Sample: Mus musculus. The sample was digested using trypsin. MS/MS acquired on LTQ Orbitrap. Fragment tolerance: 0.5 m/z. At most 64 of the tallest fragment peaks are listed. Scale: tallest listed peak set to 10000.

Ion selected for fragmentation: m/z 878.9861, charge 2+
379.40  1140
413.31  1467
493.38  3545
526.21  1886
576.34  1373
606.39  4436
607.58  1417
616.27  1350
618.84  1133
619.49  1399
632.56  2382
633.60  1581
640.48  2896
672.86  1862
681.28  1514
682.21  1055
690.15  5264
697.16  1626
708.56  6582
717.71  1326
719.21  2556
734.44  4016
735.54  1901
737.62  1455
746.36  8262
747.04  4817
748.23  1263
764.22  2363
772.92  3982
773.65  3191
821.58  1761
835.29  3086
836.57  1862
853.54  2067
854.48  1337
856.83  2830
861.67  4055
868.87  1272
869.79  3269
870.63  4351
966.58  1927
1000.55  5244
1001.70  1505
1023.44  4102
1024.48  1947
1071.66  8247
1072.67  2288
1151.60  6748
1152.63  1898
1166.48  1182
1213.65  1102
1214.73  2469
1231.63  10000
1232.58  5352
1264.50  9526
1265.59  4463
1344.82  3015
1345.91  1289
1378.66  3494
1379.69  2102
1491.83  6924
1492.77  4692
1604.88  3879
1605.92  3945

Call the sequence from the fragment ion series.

Since the precursor at m/z 878.9861 has charge 2+, its neutral mass is 1755.958 Da.

y ions, from the C-terminus, starting at water plus a proton (19.018):
y? 379.40: +360.38 = a gap of unknown composition
y? 493.38: +113.98 = N
y? 606.39: +113.01 = L/I
y? 734.44: +128.05 = K/Q
y? 1000.55: +266.11 = a gap that could be E + H
y? 1071.66: +71.11 = A
y? 1231.63: +159.97 = C(+57.02)
y? 1344.82: +113.19 = L/I
MH+ minus the last y ion: 412.14 = a gap of unknown composition

b ions read from the N-terminal end; the starting point is a proton (1.007):
b? 413.31: +412.30 = a gap of unknown composition
b? 526.21: +112.90 = L/I
b? 1023.44: +497.23 = a gap of unknown composition
b? 1151.60: +128.16 = K/Q
b? 1264.50: +112.90 = L/I
b? 1378.66: +114.16 = N
b? 1491.83: +113.17 = L/I
b? 1604.88: +113.05 = L/I
The gap from the last b ion to the whole peptide (MH+, less water) is 134.07, which corresponds to a gap of unknown composition

From these steps alone: {412.30}LC(+57.02)A{266.11}(K/Q)LNLL{134.07}. Leu and Ile weigh the same, so both are written L.

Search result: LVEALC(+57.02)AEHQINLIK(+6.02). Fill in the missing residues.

412.30: LVEA, 412.232 by calculation
266.11: EH, 266.102 by calculation
134.07: K(+6.02), 134.115 by calculation
Calculated mass 1755.965 Da; observed 1755.958 Da.

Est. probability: 0.99
Peak annotations: 1231.63: y_10+, 1264.50: b_11+, 746.36: b_13++, 1071.66: y_9+, 1491.83: b_13+, 1151.60: b_10+, 708.56: y_12++, 1232.58: y_10+ M+1, 1000.55: y_8+, 1492.77: b_13+ M+1, 1265.59: b_11+ M+1, 606.39: y_5+, 1023.44: b_9+, 734.44: y_6+, 772.92: y_13++, 1605.92: b_14+ M+1, 1604.88: b_14+, 493.38: y_4+, 1378.66: b_12+, 869.79: parent-H2O++, 1344.82: y_11+, 1072.67: y_9+ M+1, 1379.69: b_12+ M+1, 853.54: y_7-H2O+, 1024.48: b_9+ M+1, 735.54: y_6+ M+1, 1152.63: b_10+ M+1, 526.21: b_5+, 672.86: y_11++, 1001.70: y_8+ M+1, 413.31: b_4+, 607.58: y_5+ M+1, 576.34: b_10++, 616.27: y_10++, 1345.91: y_11+ M+1, 379.40: y_3+, 1213.65: y_10-H2O+